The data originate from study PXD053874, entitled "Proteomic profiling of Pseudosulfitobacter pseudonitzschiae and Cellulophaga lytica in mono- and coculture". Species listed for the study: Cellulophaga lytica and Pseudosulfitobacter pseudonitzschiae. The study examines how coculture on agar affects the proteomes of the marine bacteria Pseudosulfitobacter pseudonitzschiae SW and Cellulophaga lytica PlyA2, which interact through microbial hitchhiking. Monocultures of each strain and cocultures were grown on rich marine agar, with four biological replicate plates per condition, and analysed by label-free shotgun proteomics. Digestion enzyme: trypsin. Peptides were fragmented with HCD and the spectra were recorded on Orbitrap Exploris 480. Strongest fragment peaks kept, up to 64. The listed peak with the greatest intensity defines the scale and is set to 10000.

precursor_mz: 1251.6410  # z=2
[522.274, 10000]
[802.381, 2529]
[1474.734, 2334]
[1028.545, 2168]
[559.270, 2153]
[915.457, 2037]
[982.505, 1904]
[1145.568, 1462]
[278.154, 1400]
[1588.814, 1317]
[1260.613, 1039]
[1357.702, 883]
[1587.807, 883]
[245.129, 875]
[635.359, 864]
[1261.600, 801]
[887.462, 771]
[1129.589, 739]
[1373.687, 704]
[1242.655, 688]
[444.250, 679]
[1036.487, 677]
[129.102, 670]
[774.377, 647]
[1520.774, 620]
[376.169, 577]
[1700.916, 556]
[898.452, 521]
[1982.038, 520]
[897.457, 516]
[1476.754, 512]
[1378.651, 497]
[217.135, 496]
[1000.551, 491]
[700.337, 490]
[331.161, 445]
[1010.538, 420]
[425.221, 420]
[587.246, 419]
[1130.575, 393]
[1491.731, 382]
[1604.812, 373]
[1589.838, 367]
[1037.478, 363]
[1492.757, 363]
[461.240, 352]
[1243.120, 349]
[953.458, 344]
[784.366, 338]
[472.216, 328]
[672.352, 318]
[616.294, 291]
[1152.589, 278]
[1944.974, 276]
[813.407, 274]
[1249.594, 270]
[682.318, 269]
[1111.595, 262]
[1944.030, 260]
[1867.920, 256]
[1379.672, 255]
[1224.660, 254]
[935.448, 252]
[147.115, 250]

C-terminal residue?
Lysine (K)

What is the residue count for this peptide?
Peptide length = 21 residues.

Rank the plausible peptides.
SKDLDGWLITLDYPSYIPFMK, high

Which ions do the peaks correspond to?
y1+ 147.115, y2+ 278.154, y3+ 425.221, y4+ 522.274, y5+ 635.359, y8+ 982.505, y9+ 1145.568, y10+ 1260.613, y11+ 1373.687, y12+ 1474.734, y13+ 1587.807, y14+ 1700.916, y16+ 1944.030, b3+ 331.161, b4+ 444.250, b5+ 559.270, b6+ 616.294, b7+ 802.381, b8+ 915.457, b9+ 1028.545, b10+ 1129.589, b11+ 1242.655, b12+ 1357.702, b13+ 1520.774, b16+ 1867.920, y1-H2O+ 129.102, b7-H2O+ 784.366, b8-H2O+ 897.457, b9-H2O+ 1010.538, b10-H2O+ 1111.595, b11-H2O+ 1224.660, a7+ 774.377, a8+ 887.462, a9+ 1000.551, prec-NH3++ 1243.120, internal PF-CO 217.135, internal PF 245.129, internal PFM 376.169, internal PSYI 461.240, y13+ isotope 1588.814